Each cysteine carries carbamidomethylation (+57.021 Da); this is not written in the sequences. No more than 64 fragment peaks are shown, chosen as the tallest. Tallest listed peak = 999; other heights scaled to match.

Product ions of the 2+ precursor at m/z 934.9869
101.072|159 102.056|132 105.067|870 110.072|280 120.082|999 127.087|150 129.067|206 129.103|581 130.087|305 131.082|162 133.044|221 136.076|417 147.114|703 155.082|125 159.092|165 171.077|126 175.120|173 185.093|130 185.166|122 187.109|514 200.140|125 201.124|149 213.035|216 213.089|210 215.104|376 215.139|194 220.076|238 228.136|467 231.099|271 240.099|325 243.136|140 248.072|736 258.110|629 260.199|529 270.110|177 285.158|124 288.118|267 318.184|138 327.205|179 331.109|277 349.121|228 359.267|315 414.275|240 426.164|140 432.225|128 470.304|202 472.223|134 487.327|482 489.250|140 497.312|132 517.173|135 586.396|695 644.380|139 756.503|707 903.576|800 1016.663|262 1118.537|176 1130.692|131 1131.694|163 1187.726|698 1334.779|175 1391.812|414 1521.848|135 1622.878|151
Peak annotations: 101.07 (Q immonium), 102.06 (E immonium), 120.08 (F immonium), 129.10 (y1-H2O), 130.09 (y1-NH3), 133.04 (C(cam) immonium), 147.11 (y1), 200.14 (internal NL-CO), 213.09 (internal TE-H2O), 220.08 (a2), 228.14 (internal NL), 231.10 (internal TE), 248.07 (b2), 260.20 (y2), 285.16 (internal GNL), 318.18 (internal LFG), 327.21 (internal VQV), 331.11 (b3-H2O), 349.12 (b3), 359.27 (y3), 432.23 (internal FGNL), 470.30 (y4-NH3), 487.33 (y4), 517.17 (b5-H2O), 586.40 (y5), 756.50 (y7), 903.58 (y8), 1016.66 (y9), 1130.69 (y10), 1131.69 (y10 13C), 1187.73 (y11), 1334.78 (y12), 1391.81 (y13)
Match: SCTEGFGNLFGIVQVIK (very strong, 99%)
Modified residues: only the fixed ones; Explained intensity: 62%; Backbone bonds with an ion: 14 of 16; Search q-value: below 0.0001; Taxon: Candida albicans

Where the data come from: The sample was prepared from Candida albicans. Isolated mitochondria; filter-aided sample preparation with trypsin digestion on 30 kDa spin filters; LC-MS/MS on an LTQ Orbitrap Elite. Experimental condition: material: isolated mitochondria; extract: FASP trypsin digest. The digest was prepared with trypsin. The instrument in this experiment was LTQ Orbitrap Elite; ions were fragmented by HCD.